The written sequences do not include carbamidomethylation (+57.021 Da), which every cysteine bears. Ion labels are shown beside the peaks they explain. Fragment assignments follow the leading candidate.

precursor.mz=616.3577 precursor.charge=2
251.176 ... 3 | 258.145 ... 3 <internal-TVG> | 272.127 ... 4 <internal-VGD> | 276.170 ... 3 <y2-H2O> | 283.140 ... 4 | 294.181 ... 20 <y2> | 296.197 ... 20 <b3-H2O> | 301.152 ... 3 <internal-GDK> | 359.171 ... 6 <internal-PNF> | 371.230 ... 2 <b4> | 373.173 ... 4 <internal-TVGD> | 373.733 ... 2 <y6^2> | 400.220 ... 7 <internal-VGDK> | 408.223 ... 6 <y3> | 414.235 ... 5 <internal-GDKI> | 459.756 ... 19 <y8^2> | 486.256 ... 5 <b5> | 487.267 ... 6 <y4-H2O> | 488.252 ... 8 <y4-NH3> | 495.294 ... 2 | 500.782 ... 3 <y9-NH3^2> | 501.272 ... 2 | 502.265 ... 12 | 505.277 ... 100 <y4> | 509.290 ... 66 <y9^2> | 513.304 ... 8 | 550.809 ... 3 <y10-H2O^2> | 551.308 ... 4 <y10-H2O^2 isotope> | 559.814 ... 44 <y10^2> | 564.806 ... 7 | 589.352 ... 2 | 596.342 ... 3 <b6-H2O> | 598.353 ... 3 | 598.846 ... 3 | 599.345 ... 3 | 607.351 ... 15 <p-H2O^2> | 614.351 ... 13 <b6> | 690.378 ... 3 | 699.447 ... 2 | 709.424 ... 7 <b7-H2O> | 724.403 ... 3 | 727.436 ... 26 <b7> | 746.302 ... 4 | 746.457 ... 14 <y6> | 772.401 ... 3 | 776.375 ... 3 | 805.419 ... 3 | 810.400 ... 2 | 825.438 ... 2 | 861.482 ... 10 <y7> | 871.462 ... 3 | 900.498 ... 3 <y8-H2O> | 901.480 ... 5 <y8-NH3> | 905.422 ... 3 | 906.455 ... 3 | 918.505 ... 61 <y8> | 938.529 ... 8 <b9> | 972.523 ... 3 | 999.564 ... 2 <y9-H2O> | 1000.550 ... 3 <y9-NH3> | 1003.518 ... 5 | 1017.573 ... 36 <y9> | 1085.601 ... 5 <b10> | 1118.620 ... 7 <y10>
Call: LTVGDKIPNFK (prob. 99%)
Theoretical neutral mass: 1230.6972 Da
Mass error: +2.9 ppm
Intensity explained: 86%
Cleavages seen: 10 of 10
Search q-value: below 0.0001
Protein match: Alkyl hydroperoxide reductase C (ahpC, Q1DC07)
Protein's organism: Myxococcus xanthus
Measured neutral mass: 1230.701 Da
Residues the ladder does not order: none

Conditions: Species sampled: Myxococcus xanthus DK 1622. Conditions of this sample: strain: DK1622 background; material: cells. Digestion was done with trypsin. Precursors were fragmented using HCD; instrument: Orbitrap Exploris 480.